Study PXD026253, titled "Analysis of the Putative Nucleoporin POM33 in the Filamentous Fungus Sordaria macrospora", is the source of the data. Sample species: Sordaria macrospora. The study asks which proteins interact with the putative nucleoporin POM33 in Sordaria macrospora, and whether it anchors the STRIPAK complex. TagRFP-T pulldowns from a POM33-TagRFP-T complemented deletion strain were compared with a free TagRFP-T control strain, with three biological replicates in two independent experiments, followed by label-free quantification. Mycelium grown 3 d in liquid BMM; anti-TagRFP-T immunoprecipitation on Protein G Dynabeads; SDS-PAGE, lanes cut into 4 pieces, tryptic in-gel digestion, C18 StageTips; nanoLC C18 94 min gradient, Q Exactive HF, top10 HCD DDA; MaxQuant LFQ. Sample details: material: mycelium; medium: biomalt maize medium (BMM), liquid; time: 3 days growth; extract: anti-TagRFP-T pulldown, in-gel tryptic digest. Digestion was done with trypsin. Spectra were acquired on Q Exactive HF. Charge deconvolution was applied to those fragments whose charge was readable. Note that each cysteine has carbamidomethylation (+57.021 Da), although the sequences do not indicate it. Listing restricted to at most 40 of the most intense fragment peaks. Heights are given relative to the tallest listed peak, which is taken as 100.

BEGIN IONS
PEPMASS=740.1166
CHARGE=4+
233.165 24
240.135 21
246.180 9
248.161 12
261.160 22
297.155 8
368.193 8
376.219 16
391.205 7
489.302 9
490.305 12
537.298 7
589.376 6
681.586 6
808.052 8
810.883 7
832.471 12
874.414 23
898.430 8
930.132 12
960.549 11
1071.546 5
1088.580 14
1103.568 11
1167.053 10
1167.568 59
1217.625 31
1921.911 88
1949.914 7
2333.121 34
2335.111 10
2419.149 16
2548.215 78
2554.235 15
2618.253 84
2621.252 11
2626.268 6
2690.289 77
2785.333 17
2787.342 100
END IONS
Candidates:
1. VAPAAGASPS[Formyl]AKPQYTQHPM[Oxidation]SDAIGSFVK (prob. 20%)
2. VAPAAGASPSAK[Formyl]PQYTQHPM[Oxidation]SDAIGSFVK (prob. 5%)
3. another sequence or form (prob. 75%)
Positional isomers that this scan does not fully resolve.
Interpreted peaks for the first candidate:
246.180	y2
537.298	y5
1167.568	y11
1921.911	y17
2333.121	y21
1167.053	y21^2
2548.215	y24
2690.289	y26
2787.342	y27
376.219	y3-17
1103.568	y11-64
240.135	internal APA
297.155	internal PAAG
368.193	internal PAAGA